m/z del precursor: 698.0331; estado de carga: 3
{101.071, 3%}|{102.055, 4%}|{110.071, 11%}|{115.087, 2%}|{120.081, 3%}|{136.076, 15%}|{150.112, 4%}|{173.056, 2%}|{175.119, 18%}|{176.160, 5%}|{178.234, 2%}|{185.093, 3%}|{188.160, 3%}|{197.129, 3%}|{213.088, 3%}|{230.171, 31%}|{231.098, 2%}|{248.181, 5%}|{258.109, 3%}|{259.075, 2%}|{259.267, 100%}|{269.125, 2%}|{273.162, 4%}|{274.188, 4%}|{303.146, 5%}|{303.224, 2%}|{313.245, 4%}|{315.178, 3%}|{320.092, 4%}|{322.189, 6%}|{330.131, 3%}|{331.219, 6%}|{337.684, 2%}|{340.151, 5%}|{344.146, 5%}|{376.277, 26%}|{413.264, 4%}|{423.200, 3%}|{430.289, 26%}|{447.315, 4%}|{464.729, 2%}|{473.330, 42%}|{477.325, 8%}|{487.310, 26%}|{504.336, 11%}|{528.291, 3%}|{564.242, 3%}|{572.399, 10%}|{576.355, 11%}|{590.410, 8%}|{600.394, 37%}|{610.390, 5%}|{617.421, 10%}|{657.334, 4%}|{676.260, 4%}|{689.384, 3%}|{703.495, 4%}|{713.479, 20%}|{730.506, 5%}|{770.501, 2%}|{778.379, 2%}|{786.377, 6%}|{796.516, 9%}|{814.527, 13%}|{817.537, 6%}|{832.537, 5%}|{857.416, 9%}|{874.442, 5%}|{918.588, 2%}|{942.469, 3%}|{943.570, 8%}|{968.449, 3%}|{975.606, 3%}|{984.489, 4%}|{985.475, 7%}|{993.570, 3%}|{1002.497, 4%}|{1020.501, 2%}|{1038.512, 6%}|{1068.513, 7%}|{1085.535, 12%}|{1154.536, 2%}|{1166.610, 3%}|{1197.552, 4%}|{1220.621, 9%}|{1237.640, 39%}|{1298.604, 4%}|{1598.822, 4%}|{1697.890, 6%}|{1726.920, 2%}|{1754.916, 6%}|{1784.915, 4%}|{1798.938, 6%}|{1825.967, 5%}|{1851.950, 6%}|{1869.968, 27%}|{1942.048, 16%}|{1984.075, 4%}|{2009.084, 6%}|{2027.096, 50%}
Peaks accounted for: 101.071 immonium Q, 102.055 immonium E, 175.119 y1, 230.171 whole tag, 273.162 y4++, 274.188 y2, 303.224 a1, 330.131 int AEE, 331.219 b1, 337.684 y5++, 413.264 y3-NH3, 430.289 b2, 487.310 b3, 528.291 y4-NH3, 572.399 a4, 600.394 b4, 657.334 y5-NH3, 713.479 b5, 786.377 y6-NH3, 796.516 b6-H2O, 814.527 b6, 857.416 y7-NH3, 874.442 y7, 943.570 b7, 984.489 y8-H2O, 985.475 y8-NH3, 1002.497 y8, 1085.535 y9-CH4SO, 1598.822 y14-CH4SO, 1697.890 y15-CH4SO, 1754.916 b14-CH4SO
Potential peptides:
1. (tmt)-TVGILTEM(ox)QAEEDRVR (confidence 0.99)
Calculated monoisotopic mass: 2091.0833 Da; Mass error: -2.8 ppm; Cleavages seen: 13 of 15; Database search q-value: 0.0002; From protein: Bifunctional ligase/repressor BirA (birA, P0CI75); Protein positions: 190-205; Protein's organism: Bacillus subtilis; Precursor neutral mass: 2091.077 Da

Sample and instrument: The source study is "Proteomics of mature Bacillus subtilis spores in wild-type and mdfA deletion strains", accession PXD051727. Taxonomy: Bacillus subtilis PY79. Digestion was done with trypsin. The measurements were made on Orbitrap Fusion.